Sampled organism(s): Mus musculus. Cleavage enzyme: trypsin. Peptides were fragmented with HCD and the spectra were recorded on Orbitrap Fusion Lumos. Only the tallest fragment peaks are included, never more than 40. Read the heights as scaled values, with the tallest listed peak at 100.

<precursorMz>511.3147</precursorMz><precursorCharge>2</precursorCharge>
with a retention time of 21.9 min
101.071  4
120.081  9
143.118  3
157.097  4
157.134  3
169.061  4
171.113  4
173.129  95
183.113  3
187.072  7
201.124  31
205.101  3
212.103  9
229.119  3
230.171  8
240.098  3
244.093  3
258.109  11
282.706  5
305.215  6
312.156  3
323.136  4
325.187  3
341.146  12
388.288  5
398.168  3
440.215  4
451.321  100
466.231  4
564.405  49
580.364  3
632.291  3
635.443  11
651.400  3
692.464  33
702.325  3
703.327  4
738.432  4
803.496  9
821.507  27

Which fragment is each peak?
{"y1+": 451.321, "y2+": 564.405, "y3+": 635.443, "y4+": 692.464, "y5+": 821.507, "b2+": 201.124, "y5-H2O+": 803.496, "b2-H2O+": 183.113, "b3-H2O+": 312.156, "b5-H2O+": 440.215, "a2+": 173.129, "EG-H2O internal": 169.061, "EG internal": 187.072, "VE internal": 229.119, "EGA-H2O internal": 240.098, "EGA internal": 258.109, "whole tag": 305.215}

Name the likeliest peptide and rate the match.
#1 TVEGALK[TMTpro] [99%]

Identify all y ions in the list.
y1, y2, y3, y4 and y5.